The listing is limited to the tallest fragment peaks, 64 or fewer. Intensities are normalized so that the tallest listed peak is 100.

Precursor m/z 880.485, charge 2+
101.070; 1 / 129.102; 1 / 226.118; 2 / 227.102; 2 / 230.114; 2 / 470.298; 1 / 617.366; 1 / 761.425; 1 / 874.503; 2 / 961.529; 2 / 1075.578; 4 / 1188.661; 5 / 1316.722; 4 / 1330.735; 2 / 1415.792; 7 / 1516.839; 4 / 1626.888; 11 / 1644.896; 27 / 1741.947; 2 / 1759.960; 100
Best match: KLLDFGSLSNLQVTQP
Confidence in the match: very high
Theoretical neutral mass: 1758.9516 Da | Matched intensity: 96% | Cleavages seen: 11 of 15 | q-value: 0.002 | Protein: Small ribosomal subunit protein eS17 (RPS17, P08708) | Position in protein: 107-122 | Taxon: Homo sapiens
Peak annotations: 470.298 (b4), 617.366 (b5 +F), 761.425 (b7 +GS), 874.503 (b8 +L), 961.529 (b9 +S), 1075.578 (b10 +N), 1188.661 (b11 +L), 1316.722 (b12 +Q), 1415.792 (b13 +V), 1516.839 (b14 +T), 1644.896 (b15 +Q), 226.118 (y2-H2O), 227.102 (y2-NH3), 1626.888 (b15-H2O), 1759.960 (precursor), 101.070 (immonium Q)

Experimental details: The specimen is from Homo sapiens. The peptides were measured without protease digestion. Source instrument: Orbitrap Fusion.